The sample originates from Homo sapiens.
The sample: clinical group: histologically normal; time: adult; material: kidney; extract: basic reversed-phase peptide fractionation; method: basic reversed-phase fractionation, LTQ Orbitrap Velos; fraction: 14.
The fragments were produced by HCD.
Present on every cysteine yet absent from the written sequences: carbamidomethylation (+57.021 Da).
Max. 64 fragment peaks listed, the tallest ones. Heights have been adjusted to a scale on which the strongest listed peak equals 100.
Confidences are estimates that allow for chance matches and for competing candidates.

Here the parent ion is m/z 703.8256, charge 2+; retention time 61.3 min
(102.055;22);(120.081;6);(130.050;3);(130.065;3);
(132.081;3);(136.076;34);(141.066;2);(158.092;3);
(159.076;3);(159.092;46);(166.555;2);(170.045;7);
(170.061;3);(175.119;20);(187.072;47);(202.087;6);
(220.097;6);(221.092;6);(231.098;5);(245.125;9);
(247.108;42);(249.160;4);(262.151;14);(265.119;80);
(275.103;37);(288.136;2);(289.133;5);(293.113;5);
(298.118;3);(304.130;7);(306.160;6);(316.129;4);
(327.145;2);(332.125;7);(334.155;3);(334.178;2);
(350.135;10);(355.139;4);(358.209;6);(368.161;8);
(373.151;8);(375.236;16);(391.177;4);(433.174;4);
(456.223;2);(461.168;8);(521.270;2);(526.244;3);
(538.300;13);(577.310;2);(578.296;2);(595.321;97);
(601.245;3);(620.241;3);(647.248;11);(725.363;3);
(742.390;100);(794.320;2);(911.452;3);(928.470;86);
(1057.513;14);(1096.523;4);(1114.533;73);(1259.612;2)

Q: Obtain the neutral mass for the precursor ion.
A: The value is 1405.637 Da, the product of (m/z − 1.00728) and 2.

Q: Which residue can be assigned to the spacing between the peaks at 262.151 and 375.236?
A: That is a gap of 113.085, so it matches leucine or isoleucine (L/I) (residue mass 113.084).

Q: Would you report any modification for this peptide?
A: No.

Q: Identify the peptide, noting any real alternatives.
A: EYGEWFGYLSR 0.99

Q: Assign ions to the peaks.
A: [(102.055, "a1"), (120.081, "imm. F"), (136.076, "imm. Y"), (158.092, "y1-NH3"), (159.076, "int GE-CO"), (159.092, "imm. W"), (175.119, "y1"), (187.072, "int GE"), (221.092, "int YG"), (245.125, "y2-NH3"), (262.151, "y2"), (265.119, "a2"), (275.103, "b2-H2O"), (288.136, "int EW-CO"), (293.113, "b2"), (298.118, "int EW-H2O"), (306.160, "int WF-CO"), (316.129, "int EW"), (332.125, "b3-H2O"), (334.155, "int WF"), (334.178, "int GYL"), (350.135, "b3"), (355.139, "int GEW-H2O"), (358.209, "y3-NH3"), (368.161, "int FGY"), (373.151, "int GEW"), (375.236, "y3"), (391.177, "int WFG"), (456.223, "y7-NH3(2+)"), (461.168, "b4-H2O"), (521.270, "y4-NH3"), (538.300, "y4"), (577.310, "y5-H2O"), (578.296, "y5-NH3"), (595.321, "y5"), (647.248, "b5-H2O"), (725.363, "y6-NH3"), (742.390, "y6"), (794.320, "b6-H2O"), (928.470, "y7"), (1057.513, "y8"), (1096.523, "y9-H2O"), (1114.533, "y9")]

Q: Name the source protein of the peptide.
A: N-acylglucosamine 2-epimerase (RENBP, P51606), residues 364 to 374.

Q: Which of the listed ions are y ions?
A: y1, y2, y3, y4, y5, y6, y7, y8 and y9.

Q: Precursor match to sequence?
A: The error is +4.5 ppm, given a calculated m/z of 703.8224.